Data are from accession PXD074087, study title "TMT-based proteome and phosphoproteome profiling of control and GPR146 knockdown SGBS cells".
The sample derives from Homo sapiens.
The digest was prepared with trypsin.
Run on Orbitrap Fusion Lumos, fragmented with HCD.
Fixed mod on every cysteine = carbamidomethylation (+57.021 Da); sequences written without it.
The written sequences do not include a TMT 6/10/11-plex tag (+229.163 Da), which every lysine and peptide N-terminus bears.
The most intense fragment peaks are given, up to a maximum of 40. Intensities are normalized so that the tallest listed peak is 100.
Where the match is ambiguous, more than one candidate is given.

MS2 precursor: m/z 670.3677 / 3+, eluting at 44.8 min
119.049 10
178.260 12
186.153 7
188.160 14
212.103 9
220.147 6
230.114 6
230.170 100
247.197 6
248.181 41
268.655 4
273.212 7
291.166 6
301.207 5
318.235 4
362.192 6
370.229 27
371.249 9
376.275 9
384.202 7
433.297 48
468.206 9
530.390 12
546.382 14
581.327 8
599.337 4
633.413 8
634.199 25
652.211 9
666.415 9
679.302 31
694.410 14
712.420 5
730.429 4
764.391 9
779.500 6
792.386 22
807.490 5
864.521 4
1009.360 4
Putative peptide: AS[Phospho]PNLIGATGANSLGK - 0.99
Elemental formula: C78[13C]8H148N21[15N]2O29P
Monoisotopic mass: 2008.0760 Da
Mass error: +2.6 ppm
Matched intensity: 62%
Bonds covered: 8 of 15
Protein match: Myocyte-specific enhancer factor 2A (MEF2A, Q02078)
Position in protein: 234-249
Protein's organism: Homo sapiens
Precursor neutral mass: 2008.081 Da
What each peak is:
  230.170 intact tag
  433.297 y2
  679.302 b4
  370.229 b2-H3PO4
  792.386 b5
  546.382 y3
  694.410 b5-H3PO4
  376.275 y1
  468.206 b2
  764.391 a5
  212.103 int. GAT-H2O
  633.413 y4
  581.327 b4-H3PO4
  273.212 a1
  230.114 int. GAT
  301.207 b1
  807.490 b6-H3PO4
  730.429 y5-NH3
  864.521 b7-H3PO4